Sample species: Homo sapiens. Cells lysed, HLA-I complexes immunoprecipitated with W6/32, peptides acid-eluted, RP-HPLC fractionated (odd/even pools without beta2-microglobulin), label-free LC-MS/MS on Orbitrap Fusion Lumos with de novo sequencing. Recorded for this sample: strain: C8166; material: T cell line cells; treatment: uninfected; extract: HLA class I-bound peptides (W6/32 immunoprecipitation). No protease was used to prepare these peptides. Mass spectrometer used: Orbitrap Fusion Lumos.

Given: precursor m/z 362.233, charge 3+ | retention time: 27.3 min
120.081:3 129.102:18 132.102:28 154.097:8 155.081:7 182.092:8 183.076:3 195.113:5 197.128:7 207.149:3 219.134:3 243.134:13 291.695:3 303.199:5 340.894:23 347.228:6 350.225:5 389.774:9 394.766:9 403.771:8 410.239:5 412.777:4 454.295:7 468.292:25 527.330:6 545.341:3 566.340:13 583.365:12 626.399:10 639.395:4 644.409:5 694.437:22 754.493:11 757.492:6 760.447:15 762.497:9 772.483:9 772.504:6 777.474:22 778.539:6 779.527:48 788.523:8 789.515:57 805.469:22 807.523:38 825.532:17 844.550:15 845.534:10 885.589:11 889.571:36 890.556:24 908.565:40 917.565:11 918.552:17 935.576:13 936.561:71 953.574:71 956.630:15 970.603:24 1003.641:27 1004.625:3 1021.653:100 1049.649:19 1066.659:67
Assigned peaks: {"y1 +L": 132.102, "y6": 757.492, "y7 +K": 885.589, "y8 +A": 956.630, "b5": 583.365, "b7++ +KL": 412.777, "y2-H2O": 243.134, "b2-H2O": 182.092, "b2-NH3": 183.076, "b4-NH3": 410.239, "b5-NH3": 566.340, "b6-NH3": 694.437, "b6-H2O++": 347.228, "b7-NH3": 807.523, "b7-H2O++": 403.771, "b8-H2O": 935.576, "b8-NH3": 936.561, "b8-H2O++": 468.292, "internal RKLE": 527.330}
Plausible peptides:
  QAKVRKLEL (confidence 0.99)
Calculated monoisotopic mass: 1083.6764 Da
Cleavages seen: 6 of 8
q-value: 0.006
Neutral mass: 1083.677 Da